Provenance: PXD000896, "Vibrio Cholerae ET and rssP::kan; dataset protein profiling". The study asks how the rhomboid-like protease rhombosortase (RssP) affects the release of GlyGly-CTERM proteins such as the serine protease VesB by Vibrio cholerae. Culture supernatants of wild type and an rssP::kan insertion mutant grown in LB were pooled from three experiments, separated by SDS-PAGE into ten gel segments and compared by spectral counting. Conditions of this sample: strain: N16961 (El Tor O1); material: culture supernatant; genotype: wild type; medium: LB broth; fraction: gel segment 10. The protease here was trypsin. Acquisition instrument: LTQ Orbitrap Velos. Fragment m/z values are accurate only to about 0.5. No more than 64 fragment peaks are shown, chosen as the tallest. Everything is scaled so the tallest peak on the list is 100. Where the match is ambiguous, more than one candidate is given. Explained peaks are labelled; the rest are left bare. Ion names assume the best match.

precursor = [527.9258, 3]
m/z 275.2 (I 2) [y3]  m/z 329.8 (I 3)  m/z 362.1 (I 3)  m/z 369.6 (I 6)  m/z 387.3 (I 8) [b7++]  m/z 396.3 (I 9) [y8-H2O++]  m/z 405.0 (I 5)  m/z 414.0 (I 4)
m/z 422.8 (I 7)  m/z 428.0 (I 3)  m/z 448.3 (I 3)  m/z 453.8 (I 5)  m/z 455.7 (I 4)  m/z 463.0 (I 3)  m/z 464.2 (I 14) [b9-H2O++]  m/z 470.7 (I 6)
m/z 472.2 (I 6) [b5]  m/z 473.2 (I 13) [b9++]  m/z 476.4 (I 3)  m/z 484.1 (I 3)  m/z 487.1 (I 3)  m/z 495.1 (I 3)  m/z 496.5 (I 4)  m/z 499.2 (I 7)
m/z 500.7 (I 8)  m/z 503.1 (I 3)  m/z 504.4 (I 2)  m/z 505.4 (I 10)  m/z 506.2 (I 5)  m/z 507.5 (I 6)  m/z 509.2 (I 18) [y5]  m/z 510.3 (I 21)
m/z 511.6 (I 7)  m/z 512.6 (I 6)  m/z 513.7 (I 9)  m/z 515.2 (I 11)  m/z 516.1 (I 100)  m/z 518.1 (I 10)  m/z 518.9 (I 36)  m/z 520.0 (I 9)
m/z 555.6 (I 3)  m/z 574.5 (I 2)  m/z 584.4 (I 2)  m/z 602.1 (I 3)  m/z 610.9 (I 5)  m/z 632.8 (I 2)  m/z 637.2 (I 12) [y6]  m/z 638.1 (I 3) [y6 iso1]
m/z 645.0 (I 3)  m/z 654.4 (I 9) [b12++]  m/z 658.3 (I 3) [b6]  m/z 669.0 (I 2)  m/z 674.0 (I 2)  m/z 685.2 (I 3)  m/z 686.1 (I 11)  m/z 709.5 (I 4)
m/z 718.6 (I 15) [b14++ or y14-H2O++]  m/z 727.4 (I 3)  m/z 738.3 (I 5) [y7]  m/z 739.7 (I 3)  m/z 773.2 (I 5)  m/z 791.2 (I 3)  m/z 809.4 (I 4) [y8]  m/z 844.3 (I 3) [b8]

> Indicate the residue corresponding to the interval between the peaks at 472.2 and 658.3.
The gap equals 186.1 and corresponds to tryptophan (W), which has a residue mass of 186.1.

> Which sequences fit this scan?
1. KGGTQWDATQFSGAK: 0.99

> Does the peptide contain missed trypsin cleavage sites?
Yes, 1; the enzyme did not cut after K1.

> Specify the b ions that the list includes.
b5, b6, b7, b8, b9 and b12.

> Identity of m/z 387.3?
The peak at m/z 387.3 is b7++: the first 7 residues (KGGTQWD), charge 2+.

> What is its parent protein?
Flagellar hook protein FlgE (flgE, A0A5C9Q2I9), residues 360 to 374 (not unique: other genes encoding it, 1).